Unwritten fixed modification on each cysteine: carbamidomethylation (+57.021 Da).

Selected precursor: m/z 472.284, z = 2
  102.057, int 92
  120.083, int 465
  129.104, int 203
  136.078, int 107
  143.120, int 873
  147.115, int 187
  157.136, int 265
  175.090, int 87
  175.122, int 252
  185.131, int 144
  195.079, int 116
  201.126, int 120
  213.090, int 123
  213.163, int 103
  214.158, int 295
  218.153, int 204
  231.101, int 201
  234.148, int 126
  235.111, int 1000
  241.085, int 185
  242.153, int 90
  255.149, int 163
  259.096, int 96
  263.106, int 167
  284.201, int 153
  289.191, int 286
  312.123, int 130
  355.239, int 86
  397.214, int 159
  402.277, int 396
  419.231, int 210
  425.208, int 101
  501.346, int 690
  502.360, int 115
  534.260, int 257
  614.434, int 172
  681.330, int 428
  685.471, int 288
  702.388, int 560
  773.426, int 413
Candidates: {"EEAIVLAAK": "very strong"}
Modifications: none; Calculated mass: 942.5386 Da; Intensity explained: 36%; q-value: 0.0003; Order not shown by the fragments: none
Fragment annotation:
147.115 y1
218.153 y2
289.191 y3
402.277 y4
501.346 y5
614.434 y6
685.471 y7
259.096 b2
129.104 y1-H2O
201.126 y2-NH3
241.085 b2-H2O
312.123 b3-H2O
425.208 b4-H2O
102.057 a1
231.101 a2
284.201 int AIV
355.239 int VLAA

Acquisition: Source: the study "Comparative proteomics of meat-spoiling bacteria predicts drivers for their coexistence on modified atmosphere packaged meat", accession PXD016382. The sample: material: bacterial cells; medium: meat simulation medium; time: exponential growth phase. The protein sample was treated with trypsin for digestion. Tandem mass spectra were obtained on Q Exactive HF-X by means of HCD fragmentation.